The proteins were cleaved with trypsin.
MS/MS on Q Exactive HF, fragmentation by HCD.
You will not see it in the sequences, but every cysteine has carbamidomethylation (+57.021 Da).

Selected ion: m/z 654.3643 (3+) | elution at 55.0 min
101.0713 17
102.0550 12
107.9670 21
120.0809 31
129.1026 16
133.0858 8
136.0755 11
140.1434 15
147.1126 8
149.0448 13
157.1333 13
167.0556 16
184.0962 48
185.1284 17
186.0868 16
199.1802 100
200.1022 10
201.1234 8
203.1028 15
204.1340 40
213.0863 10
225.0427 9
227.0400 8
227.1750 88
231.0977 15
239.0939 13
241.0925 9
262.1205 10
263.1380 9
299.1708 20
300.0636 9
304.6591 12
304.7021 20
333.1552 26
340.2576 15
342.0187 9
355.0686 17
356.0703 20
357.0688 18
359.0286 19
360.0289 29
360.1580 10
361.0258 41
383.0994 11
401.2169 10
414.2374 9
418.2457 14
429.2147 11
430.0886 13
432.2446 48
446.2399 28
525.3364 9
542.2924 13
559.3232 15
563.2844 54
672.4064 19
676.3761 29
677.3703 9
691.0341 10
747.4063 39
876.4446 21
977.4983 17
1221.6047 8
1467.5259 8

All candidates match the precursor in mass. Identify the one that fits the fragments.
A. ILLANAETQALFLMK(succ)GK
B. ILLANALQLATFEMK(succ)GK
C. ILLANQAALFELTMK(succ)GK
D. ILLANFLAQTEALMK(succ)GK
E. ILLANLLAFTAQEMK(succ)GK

Choose D, ILLANFLAQTEALMK(succ)GK. Matches among the b and y ions: 8 for A, 7 for B, 7 for C, 11 for D and 7 for E.

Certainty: 99%
Fragment annotation: immonium Q (101.07) | immonium E (102.06) | immonium F (120.08) | y1-H2O (129.10) | y1 (147.11) | internal-LA-CO (157.13) | internal-LA (185.13) | internal-AN (186.09) | a2 (199.18) | internal-AQ (200.10) | internal-TE-CO (203.10) | y2 (204.13) | internal-TE-H2O (213.09) | b2 (227.18) | internal-TE (231.10) | internal-NF (262.12) | internal-LAN (299.17) | internal-ANF (333.16) | b3 (340.26) | internal-MK(succ) (360.16) | y3-H2O (414.24) | y3 (432.24) | internal-LANF (446.24) | b5 (525.34) | y4 (563.28) | b6 (672.41) | y6 (747.41) | y7 (876.44) | y8 (977.50)